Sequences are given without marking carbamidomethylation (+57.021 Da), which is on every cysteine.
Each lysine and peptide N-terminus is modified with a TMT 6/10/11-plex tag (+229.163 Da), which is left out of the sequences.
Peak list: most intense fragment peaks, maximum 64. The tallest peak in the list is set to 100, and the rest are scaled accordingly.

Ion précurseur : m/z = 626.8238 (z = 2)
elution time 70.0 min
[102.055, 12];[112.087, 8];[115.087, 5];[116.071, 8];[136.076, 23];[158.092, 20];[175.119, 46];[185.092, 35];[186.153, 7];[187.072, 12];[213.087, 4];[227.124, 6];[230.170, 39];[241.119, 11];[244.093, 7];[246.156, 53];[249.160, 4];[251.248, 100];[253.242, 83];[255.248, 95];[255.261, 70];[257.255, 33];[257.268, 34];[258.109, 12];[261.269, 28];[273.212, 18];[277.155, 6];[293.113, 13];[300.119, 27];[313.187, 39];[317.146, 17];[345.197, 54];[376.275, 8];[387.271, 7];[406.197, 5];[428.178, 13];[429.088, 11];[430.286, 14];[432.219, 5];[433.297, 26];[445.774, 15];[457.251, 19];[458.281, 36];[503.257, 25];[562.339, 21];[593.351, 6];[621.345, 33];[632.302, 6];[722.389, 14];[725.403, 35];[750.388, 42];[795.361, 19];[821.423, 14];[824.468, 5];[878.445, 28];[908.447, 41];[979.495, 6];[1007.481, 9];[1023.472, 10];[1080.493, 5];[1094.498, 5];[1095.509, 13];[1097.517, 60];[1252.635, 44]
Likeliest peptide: DIYEAGEAR (prob. 0.99)
Backbone bonds with an ion: 8 of 8
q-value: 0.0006
Residues the ladder does not order: none
What each peak is:
175.119 → y1
246.156 → y2
432.219 → y4
503.257 → y5
632.302 → y6
795.361 → y7
908.447 → y8
345.197 → b1
458.281 → b2
621.345 → b3
750.388 → b4
821.423 → b5
878.445 → b6
1007.481 → b7
158.092 → y1-NH3
430.286 → a2
593.351 → a3
722.389 → a4
979.495 → a7
1252.635 → parent
258.109 → int EAG
406.197 → int IYE
102.055 → immonium E
112.087 → immonium R-NH3
136.076 → immonium Y
230.170 → intact tag

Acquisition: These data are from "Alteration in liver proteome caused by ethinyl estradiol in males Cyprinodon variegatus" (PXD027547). The biological material was derived from Cyprinodon variegatus. Sample conditions: run type: fraction series; material: liver; sex: male; TMT mix: 5 ethinyl estradiol 100 ng/L pools and 5 solvent control (DMSO) pools; time: 7 days exposure. Digested with trypsin. Acquired on LTQ Orbitrap Elite.